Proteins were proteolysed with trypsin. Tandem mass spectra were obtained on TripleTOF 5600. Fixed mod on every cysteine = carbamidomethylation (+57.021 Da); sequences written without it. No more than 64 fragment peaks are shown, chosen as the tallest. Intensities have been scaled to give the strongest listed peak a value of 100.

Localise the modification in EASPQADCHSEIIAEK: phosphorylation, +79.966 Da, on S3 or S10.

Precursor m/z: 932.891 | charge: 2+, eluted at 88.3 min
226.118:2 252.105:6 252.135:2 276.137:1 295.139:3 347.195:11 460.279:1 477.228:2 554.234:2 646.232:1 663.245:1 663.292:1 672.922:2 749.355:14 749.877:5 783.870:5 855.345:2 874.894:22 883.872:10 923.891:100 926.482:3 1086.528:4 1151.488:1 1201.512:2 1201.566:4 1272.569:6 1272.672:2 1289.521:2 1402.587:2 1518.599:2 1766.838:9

Take y13++ at 749.355, y10 at 1201.566 and y11 at 1272.569: this evidence fits S3 and not S10. The peptide is EAS[+79.9663]PQADCHSEIIAEK, with the modification on S3.

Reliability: 0.99
Fragment assignments:
ion	m/z
int(PQ)	226.12
y3	347.20
y4	460.28
b6-H2O	646.23
y13++	749.36
y14-H3PO4++	783.87
parent-H2O++	923.89
y8	926.48
y9	1086.53
y10	1201.57
y11	1272.57
b13	1518.60